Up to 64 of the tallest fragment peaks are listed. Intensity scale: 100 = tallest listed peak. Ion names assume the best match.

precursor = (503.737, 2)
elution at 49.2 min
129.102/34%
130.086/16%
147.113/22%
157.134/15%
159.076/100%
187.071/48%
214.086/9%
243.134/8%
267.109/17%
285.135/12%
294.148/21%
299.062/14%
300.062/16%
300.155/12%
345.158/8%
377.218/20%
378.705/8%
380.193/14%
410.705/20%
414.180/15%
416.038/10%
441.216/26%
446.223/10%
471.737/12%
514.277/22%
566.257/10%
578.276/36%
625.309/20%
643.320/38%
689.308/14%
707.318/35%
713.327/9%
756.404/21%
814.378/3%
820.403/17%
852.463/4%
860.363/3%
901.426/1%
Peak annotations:
* 129.102 = y1-H2O
* 130.086 = y1-NH3
* 147.113 = y1
* 159.076 = a2
* 187.071 = b2
* 243.134 = int(IE)
* 267.109 = int(EH)
* 285.135 = int(HF)
* 294.148 = y2
* 300.155 = b3
* 345.158 = y5-H2O++
* 377.218 = y3-CH4SO
* 378.705 = y6-CH4SO++
* 380.193 = int(IEH)
* 410.705 = y6++
* 414.180 = int(EHF)
* 441.216 = y3
* 446.223 = y7++
* 471.737 = p-CH4SO++
* 514.277 = y4-CH4SO
* 566.257 = b5
* 578.276 = y4
* 643.320 = y5-CH4SO
* 689.308 = y5-H2O
* 707.318 = y5
* 713.327 = b6
* 756.404 = y6-CH4SO
* 820.403 = y6
* 860.363 = b7
Sequence: DAIEHFM(ox)K (99%)
Calculated monoisotopic mass: 1005.4590 Da; Intensity explained: 87%; From protein: Poly [ADP-ribose] polymerase 1 (PARP1, P09874); Protein positions: 609-616; Protein's organism: Homo sapiens; Neutral mass: 1005.459 Da; Specificity: one end was not made by the enzyme

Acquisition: The sample derives from Homo sapiens. Sample conditions: strain: MDA-MB-231; material: cell lysate; extract: RNA pull-down with biotinylated antisense probe, on-bead tryptic digest. The protease used was trypsin. Spectra from Orbitrap Exploris 480, fragmentation method HCD.